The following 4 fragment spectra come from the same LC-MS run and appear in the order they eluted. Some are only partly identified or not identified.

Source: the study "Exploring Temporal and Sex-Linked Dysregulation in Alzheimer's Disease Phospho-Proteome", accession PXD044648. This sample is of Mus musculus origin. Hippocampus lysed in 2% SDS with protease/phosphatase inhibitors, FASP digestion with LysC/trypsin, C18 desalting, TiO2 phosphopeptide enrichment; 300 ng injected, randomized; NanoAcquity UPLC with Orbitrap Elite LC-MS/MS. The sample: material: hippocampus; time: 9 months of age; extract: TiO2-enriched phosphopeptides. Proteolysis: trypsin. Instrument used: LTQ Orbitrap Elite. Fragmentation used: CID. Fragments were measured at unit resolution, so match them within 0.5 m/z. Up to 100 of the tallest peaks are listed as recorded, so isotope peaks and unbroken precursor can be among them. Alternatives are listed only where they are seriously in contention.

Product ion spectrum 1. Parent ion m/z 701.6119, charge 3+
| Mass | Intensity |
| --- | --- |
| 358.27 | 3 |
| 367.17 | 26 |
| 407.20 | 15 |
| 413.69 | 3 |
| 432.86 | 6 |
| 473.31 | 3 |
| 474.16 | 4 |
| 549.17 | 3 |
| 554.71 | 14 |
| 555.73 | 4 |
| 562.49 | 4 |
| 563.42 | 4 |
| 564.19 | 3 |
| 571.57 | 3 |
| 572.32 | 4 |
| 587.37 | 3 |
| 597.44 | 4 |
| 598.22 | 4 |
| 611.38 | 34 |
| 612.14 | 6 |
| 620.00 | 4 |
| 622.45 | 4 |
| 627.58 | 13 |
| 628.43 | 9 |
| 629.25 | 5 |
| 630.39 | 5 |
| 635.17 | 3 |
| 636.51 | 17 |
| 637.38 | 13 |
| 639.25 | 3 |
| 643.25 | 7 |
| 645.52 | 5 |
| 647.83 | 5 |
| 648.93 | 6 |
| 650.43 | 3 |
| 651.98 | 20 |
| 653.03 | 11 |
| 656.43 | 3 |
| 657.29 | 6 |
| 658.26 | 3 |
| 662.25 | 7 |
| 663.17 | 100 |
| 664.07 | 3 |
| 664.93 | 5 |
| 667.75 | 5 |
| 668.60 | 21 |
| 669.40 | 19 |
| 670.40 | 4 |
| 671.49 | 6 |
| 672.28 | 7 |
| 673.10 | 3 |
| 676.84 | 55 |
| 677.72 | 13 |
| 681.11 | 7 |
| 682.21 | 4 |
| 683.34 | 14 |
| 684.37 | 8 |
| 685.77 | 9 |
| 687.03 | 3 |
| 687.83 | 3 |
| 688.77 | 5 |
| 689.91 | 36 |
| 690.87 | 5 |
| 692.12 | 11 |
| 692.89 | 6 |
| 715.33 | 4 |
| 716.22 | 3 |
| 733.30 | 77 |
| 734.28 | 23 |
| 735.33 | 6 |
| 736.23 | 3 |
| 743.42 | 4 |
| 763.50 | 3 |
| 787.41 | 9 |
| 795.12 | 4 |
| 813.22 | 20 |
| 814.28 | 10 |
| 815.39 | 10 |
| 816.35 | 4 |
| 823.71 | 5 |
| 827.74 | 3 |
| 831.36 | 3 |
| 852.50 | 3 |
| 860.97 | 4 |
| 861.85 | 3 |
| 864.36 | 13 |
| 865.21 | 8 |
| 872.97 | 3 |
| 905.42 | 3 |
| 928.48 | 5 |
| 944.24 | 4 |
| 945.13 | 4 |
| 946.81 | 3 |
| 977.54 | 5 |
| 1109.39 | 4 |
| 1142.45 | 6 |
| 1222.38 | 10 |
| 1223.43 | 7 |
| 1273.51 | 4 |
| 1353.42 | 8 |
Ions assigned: y(7) at 733.30, b(11)-H2O++ at 676.84, b(10)-H2O++ at 611.38, y(7)++ at 367.17, y(6) at 636.51, b(9)-H2O++ at 554.71, y(8) at 864.36, y(14)++ at 787.41, b(11)++ or b(12)-H3PO4++ at 685.77, y(8) isotope at 865.21, y(9) at 977.54, y(15)++ at 860.97, b(10)-H3PO4++ at 571.57
Proposed peptides:
- QSS(ph)FPHC(cam)SDLMPSGSEEK - 0.70
- QS(ph)SFPHC(cam)SDLMPSGSEEK - 0.30
The site of the modification is ambiguous.
Protein: Potassium voltage-gated channel subfamily A member 4 (Kcna4, Q61423)

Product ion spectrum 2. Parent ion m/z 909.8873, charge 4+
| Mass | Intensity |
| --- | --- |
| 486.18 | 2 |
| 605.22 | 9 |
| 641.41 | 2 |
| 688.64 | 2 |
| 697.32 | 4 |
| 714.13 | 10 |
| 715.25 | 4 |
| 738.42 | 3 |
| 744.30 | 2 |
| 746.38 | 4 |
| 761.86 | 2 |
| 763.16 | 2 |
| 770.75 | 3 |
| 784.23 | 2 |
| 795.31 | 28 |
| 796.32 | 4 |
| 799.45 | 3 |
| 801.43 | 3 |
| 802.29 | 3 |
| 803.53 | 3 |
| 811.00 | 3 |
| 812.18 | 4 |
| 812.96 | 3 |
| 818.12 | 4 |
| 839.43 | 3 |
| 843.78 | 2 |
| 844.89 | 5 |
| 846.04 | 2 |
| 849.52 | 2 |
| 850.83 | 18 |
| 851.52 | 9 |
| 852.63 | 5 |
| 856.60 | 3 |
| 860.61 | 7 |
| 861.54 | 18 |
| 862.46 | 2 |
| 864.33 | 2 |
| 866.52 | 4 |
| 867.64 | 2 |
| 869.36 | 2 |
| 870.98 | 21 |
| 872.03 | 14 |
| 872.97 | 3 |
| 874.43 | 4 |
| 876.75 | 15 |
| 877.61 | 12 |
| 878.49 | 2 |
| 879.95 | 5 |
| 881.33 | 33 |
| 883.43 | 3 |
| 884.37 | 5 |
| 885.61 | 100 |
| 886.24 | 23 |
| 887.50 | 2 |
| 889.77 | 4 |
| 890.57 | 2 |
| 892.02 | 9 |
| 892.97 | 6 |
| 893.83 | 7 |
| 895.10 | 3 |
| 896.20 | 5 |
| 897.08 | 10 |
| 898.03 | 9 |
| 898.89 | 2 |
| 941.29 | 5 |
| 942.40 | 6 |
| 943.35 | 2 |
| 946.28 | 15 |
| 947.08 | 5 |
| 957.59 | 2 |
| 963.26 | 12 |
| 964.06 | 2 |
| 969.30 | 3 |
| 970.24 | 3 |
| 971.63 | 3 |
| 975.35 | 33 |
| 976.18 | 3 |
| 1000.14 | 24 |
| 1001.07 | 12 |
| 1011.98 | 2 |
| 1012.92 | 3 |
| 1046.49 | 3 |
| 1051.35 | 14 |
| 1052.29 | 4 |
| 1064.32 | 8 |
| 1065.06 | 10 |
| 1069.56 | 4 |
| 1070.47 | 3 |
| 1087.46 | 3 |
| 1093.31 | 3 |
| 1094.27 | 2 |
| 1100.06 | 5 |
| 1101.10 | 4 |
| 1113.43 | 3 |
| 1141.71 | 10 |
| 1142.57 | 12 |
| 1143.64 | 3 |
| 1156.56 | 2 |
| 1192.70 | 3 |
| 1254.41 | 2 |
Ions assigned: prec-H3PO4++++ at 885.61, y(29)+++ at 975.35, y(23)+++ at 795.31, y(19)++ at 1000.14, y(24)+++ at 850.83, y(28)+++ at 946.28, y(31)+++ or y(10)-H2O at 1051.35, b(7) at 714.13, y(20)++ at 1064.32, b(7) isotope at 715.25, b(12) at 1087.46, b(8) at 801.43, b(5) at 486.18, b(13)-H3PO4 at 1156.56, b(13) at 1254.41
Proposed peptides:
- GQNGEDLSTGGAS(ph)PSAEGEPMSESLVQPGHDSEATK - 0.85
Calculated monoisotopic mass: 3635.5207 Da
Cleavages seen: 7 of 35
Protein: Protein HEXIM1 (Hexim1, Q8R409)

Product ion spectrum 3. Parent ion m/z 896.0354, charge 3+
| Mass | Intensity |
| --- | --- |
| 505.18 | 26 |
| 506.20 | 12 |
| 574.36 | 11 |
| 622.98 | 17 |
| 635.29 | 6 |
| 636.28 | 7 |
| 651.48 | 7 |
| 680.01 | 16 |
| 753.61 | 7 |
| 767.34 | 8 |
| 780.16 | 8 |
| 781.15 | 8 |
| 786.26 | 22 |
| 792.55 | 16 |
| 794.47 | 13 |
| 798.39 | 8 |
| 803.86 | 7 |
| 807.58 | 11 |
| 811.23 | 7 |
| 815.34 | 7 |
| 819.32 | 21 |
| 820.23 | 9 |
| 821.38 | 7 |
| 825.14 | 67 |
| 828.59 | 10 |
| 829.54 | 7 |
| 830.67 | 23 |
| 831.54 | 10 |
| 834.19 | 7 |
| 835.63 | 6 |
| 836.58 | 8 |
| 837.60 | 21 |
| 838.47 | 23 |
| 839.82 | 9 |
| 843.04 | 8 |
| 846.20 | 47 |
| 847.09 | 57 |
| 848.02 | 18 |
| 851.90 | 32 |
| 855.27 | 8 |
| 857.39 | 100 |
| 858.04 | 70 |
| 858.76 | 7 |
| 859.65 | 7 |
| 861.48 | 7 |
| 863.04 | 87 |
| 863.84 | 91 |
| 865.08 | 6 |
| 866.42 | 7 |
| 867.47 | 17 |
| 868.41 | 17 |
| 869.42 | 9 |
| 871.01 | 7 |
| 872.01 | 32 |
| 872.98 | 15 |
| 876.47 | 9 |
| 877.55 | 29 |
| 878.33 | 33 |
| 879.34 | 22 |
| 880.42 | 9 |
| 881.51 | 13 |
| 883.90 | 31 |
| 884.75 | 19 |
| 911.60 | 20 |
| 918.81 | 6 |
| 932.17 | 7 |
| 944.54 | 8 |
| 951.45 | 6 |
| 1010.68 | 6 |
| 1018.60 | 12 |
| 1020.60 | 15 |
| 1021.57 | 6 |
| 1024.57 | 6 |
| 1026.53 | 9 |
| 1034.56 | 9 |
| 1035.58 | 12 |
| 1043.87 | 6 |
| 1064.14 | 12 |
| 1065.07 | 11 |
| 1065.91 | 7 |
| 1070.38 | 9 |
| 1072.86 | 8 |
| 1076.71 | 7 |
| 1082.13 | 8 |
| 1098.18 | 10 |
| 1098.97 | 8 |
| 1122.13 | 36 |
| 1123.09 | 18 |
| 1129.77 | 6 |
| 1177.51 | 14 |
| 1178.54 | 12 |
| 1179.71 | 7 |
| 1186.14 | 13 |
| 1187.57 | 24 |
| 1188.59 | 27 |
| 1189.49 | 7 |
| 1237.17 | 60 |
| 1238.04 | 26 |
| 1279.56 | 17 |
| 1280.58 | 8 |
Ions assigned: prec-H3PO4+++ at 863.84, y(22)+++ at 858.04, y(21)+++ at 825.14, y(21)++ at 1237.17, y(19)++ at 1122.13, y(15)++ at 878.33, y(7) at 911.60, y(10)++ at 622.98, y(11)++ at 680.01, y(14)++ at 794.47, b(18)++ at 1026.53, b(7)-H2O at 767.34, y(6) at 798.39, y(8) at 1010.68, y(5) at 635.29, y(16)++ at 951.45
Proposed peptides:
- NVTES(ph)SSFS(ph)GGDNPHVLYSPEFR - 0.40
- NVTESS(ph)SFS(ph)GGDNPHVLYSPEFR - 0.20
- NVTESSS(ph)FS(ph)GGDNPHVLYSPEFR - 0.15
- NVTES(ph)SS(ph)FSGGDNPHVLYSPEFR - 0.05
The site of the modification is ambiguous.
Protein: Myelin-associated glycoprotein (Mag, P20917)

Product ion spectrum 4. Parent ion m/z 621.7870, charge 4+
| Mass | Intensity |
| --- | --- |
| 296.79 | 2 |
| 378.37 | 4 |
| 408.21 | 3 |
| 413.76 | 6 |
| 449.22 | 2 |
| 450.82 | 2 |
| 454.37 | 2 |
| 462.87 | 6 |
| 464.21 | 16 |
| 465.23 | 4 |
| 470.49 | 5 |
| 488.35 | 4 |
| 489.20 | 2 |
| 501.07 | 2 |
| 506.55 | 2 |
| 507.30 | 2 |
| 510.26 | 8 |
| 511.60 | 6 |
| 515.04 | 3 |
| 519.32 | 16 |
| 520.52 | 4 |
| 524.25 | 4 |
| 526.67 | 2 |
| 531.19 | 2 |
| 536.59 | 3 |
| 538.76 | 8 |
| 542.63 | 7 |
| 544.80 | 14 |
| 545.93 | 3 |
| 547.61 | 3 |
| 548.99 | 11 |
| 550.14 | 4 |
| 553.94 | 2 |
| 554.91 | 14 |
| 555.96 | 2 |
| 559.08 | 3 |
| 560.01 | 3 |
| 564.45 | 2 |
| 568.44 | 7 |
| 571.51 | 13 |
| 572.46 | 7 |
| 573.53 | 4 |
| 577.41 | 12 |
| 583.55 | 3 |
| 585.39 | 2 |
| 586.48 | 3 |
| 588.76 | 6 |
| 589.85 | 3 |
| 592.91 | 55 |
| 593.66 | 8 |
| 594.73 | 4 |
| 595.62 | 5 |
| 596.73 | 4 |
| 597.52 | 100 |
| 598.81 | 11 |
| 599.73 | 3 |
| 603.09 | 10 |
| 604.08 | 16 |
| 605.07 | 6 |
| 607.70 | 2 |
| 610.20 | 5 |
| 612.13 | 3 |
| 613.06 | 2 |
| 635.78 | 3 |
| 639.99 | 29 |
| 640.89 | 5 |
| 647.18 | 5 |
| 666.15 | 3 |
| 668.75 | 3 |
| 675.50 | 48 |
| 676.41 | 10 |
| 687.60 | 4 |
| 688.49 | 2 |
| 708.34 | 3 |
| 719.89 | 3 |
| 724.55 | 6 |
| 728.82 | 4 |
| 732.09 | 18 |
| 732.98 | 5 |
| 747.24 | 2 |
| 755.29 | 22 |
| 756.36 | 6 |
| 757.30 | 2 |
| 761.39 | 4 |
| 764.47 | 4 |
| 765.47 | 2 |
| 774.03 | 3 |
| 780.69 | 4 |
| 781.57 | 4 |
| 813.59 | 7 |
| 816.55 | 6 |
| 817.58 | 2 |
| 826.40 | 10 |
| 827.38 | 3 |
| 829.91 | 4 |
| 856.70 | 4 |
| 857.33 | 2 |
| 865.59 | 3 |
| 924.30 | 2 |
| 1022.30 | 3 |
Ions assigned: prec-H3PO4++++ at 597.52, y(12)++ at 675.50, y(11)++ at 639.99, y(6) at 755.29, y(13)++ at 732.09, b(9)-H3PO4++ at 519.32, b(10)++ at 604.08, y(4) at 464.21, b(10)-H3PO4++ at 554.91, b(5)-H3PO4 at 548.99, y(7) at 826.40, y(6) isotope at 756.36, b(5) at 647.18, y(4) isotope at 465.23, b(5)-H3PO4 isotope at 550.14, y(7) isotope at 827.38, b(8) at 1022.30, b(8)-H3PO4 at 924.30
Proposed peptides:
- T(ph)FC(cam)GTPDYIAPEIIAYQPYGK - 0.60
- TFC(cam)GT(ph)PDYIAPEIIAYQPYGK - 0.40
The site of the modification is ambiguous.